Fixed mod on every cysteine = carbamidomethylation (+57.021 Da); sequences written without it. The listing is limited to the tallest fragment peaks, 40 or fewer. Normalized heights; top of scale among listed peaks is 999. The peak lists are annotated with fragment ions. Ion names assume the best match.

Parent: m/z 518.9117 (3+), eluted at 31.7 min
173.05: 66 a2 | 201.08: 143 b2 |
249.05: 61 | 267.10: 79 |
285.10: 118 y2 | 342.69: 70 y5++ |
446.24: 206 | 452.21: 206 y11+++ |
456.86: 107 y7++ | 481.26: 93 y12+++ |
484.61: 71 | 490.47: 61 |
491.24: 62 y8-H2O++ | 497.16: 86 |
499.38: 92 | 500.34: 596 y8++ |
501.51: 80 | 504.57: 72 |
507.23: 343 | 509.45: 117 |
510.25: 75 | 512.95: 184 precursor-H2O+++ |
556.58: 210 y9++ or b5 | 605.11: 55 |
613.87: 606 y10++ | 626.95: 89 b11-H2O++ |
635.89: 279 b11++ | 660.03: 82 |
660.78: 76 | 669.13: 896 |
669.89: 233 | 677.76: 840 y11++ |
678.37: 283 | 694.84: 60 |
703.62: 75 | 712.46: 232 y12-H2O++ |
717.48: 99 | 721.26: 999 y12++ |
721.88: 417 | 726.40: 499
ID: LSQNLSLDHFDEH [very high]
Chemical formula: C67H99N19O24
Monoisotopic mass: 1553.7110 Da
Share of listed intensity explained: 54%
Cleavages seen: 7 of 12
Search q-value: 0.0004
Precursor neutral mass: 1553.713 Da

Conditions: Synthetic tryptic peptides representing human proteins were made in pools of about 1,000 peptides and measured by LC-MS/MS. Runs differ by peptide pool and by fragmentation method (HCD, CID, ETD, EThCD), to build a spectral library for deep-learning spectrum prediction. Sample details: run type: standard; material: synthetic tryptic peptide pool. Mass spectrometer: Orbitrap Fusion ETD. Fragmentation method: CID. Fragment m/z values are accurate only to about 0.5. Source: synthetic peptides.